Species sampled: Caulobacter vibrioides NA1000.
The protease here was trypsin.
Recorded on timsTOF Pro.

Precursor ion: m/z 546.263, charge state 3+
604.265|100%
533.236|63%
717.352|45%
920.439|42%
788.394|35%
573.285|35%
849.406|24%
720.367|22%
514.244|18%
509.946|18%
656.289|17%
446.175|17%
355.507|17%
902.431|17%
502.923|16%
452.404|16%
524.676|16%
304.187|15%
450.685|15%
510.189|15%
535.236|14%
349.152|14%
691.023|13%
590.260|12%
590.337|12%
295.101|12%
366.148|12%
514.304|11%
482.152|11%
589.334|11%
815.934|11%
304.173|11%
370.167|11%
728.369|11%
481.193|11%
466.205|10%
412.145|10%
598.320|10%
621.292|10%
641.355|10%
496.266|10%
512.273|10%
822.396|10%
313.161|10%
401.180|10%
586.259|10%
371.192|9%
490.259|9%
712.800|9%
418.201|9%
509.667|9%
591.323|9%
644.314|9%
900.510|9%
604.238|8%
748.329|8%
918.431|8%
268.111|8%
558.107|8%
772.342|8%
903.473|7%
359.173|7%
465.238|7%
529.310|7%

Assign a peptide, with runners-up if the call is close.
SKEEVFEALADDGAR
Assignment confidence: very high, 99%
Could also be: nothing close

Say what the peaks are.
418.201 y(4) | 533.236 y(5) | 604.265 y(6) | 717.352 y(7) | 359.173 y(7)^2 | 788.394 y(8) | 573.285 b(5) | 720.367 b(6) | 849.406 b(7) | 920.439 b(8) | 401.180 y(4)-NH3 | 586.259 y(6)-H2O | 902.431 b(8)-H2O | 371.192 int ALAD

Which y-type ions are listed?
y4, y5, y6, y7 and y8.